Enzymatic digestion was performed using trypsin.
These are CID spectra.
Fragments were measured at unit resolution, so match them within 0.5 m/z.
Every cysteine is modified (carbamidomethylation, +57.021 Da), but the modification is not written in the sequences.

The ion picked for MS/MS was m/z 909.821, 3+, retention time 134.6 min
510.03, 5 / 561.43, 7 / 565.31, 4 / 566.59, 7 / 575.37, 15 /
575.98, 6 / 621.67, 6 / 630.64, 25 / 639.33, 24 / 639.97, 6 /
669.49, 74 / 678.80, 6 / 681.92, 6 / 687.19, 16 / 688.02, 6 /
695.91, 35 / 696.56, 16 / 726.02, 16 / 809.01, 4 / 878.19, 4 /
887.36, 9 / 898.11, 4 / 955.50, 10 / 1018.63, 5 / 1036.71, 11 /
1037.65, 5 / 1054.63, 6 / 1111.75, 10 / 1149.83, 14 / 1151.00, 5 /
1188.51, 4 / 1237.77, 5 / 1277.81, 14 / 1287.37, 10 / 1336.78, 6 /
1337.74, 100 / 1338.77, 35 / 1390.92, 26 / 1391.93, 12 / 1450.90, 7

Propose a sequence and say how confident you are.
TNVIHSGLTLLQIPEGVDWDGEVVK[Label:13C(6)15N(2)]
Match probability: 99%
Not ruled out: none

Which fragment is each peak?
955.50 [y8]; 1054.63 [y9]; 1111.75 [y10]; 1337.74 [y12]; 669.49 [y12^2+]; 1450.90 [y13]; 726.02 [y13^2+]; 565.31 [b5]; 1036.71 [b10]; 1149.83 [b11]; 575.37 [b11^2+]; 1277.81 [b12]; 639.33 [b12^2+]; 1390.92 [b13]; 695.91 [b13^2+]; 809.01 [b15^2+]; 887.36 [b17^2+]; 1237.77 [b23^2+]; 1287.37 [b24^2+]; 1018.63 [b10-H2O]; 630.64 [b12-H2O^2+]; 687.19 [b13-H2O^2+]; 878.19 [b17-H2O^2+]; 1151.00 [b11 M+1]; 1338.77 [y12 M+1]; 1391.93 [b13 M+1]

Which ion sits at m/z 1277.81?
mz=1277.81; ion=b12; description=the first 12 residues (TNVIHSGLTLLQ), charge 1+

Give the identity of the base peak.
The signal at m/z 1337.74 is annotated y12: the last 12 residues (PEGVDWDGEVVK), charge 1+.